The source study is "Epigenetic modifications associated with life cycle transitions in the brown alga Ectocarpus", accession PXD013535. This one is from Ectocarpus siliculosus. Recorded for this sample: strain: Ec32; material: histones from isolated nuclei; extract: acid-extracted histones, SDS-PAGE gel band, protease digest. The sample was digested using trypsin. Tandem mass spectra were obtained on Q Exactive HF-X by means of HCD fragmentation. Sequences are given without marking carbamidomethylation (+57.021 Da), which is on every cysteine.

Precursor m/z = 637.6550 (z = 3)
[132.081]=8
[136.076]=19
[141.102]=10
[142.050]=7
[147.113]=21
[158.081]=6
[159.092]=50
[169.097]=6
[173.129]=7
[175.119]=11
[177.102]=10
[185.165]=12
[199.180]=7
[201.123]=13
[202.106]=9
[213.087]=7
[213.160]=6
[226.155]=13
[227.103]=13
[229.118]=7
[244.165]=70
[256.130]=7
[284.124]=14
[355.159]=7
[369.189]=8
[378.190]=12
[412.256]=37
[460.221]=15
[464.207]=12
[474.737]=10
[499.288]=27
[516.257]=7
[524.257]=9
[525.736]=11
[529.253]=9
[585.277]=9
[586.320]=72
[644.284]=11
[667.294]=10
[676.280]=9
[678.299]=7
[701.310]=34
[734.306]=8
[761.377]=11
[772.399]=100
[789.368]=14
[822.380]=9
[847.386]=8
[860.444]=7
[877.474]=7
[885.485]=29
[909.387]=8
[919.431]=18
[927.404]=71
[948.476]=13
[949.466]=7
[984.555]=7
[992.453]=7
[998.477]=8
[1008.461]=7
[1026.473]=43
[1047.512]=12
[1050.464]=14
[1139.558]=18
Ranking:
1. KVEGDDGPEVLWSSPAPK (99%)
Modifications: none | Calculated monoisotopic mass: 1909.9422 Da | Precursor error: +0.5 ppm | Cleavages seen: 10 of 17 | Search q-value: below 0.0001 | Source protein: Uncharacterized protein (Esi_0017_0120, D7FML9) | Residues: 327-344 | Species: Ectocarpus siliculosus | Measured neutral mass: 1909.943 Da
Explained peaks: 141.102: int. PA-CO; 147.113: y1; 159.092: imm(W); 169.097: int. PA; 185.165: int. VL-CO; 201.123: int. VE-CO; 213.160: int. VL; 226.155: y2-H2O; 227.103: int. PE; 229.118: int. VE; 244.165: y2; 256.130: b5-H2O^2; 284.124: int. GPE; 378.190: y7-NH3^2; 412.256: y4; 464.207: b9^2; 499.288: y5; 586.320: y6; 644.284: b6; 701.310: b7; 772.399: y7; 885.485: y8; 909.387: b9-H2O; 927.404: b9; 984.555: y9; 998.477: a10; 1008.461: b10-H2O; 1026.473: b10; 1139.558: b11